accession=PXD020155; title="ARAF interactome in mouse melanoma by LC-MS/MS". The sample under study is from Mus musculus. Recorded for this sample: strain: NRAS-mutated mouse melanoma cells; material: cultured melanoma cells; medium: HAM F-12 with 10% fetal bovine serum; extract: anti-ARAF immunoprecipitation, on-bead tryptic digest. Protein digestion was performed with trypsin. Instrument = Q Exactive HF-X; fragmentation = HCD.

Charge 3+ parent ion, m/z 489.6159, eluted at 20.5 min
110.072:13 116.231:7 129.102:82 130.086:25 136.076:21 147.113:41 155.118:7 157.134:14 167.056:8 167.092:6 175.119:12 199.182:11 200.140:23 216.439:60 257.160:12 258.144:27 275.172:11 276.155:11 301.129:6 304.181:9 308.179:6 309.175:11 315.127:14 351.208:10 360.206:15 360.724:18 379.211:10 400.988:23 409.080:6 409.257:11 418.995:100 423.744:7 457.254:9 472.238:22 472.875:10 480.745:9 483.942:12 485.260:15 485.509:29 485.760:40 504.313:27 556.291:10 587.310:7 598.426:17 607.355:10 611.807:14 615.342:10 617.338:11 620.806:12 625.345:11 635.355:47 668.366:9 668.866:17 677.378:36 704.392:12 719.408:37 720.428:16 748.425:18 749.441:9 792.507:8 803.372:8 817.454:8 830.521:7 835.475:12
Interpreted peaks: y1-18 129.102, y1-17 130.086, immonium Y 136.076, y1 147.113, y2-18 257.160, y2-17 258.144, y2 275.172, y5-17^2+ 308.179, b5-18^2+ 309.175, y6^2+ 360.206, prec-17^3+ 483.942, y4 504.313, a5 607.355, y5-17 615.342, b5-18 617.338, b5 635.355, y11-18^2+ 668.366, y11-17^2+ 668.866, y11^2+ 677.378, y6 719.408, b6 748.425, b7-18 817.454, b7 835.475
Assignment: LYRTTLSQTKQK (0.99)
Formula: C64H111N19O20; Explained intensity: 44%; Cleavages seen: 7 of 11; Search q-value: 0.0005; Protein's organism: Mus musculus; Residues whose order the peaks leave open: Y2-T5, T9-K10